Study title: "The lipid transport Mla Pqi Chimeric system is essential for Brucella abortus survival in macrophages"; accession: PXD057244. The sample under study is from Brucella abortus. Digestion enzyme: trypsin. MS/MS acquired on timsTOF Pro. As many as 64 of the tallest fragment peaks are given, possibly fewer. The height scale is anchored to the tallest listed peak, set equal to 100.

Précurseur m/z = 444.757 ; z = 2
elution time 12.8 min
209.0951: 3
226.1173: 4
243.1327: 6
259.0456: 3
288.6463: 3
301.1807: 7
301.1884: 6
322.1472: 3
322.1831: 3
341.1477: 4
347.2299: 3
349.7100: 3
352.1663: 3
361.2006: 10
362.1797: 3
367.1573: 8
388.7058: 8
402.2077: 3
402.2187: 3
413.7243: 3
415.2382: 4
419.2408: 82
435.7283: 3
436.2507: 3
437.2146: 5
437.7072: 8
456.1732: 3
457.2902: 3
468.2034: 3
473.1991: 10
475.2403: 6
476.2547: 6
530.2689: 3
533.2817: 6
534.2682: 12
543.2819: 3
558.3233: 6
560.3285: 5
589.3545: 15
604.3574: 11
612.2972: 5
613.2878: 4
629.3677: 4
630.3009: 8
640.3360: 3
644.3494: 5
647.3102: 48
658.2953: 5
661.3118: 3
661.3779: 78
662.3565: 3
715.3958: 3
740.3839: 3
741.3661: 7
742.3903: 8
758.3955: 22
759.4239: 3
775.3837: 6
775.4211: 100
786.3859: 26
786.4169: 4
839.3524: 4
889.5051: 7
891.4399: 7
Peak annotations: 301.1884 -> y3+ +PGK, 457.2902 -> y4+ +R, 604.3574 -> y5+ +F, 661.3779 -> y6+ +G, 775.4211 -> y7+ +N, 742.3903 -> b7+, 644.3494 -> y6-NH3+, 758.3955 -> y7-NH3+, 436.2507 -> parent-NH3++, 361.2006 -> internal GFR, 475.2403 -> internal NGFR
Matches: {"INGFRPGK": "99%"}
Modified residues: none
Molecular formula: C40H65N13O10
Monoisotopic mass: 887.4977 Da
Share of listed intensity explained: 39%
Bonds covered: 6 of 7
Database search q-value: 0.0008
From protein: Trigger factor (tig, Q57DK9)
Residues: 41-48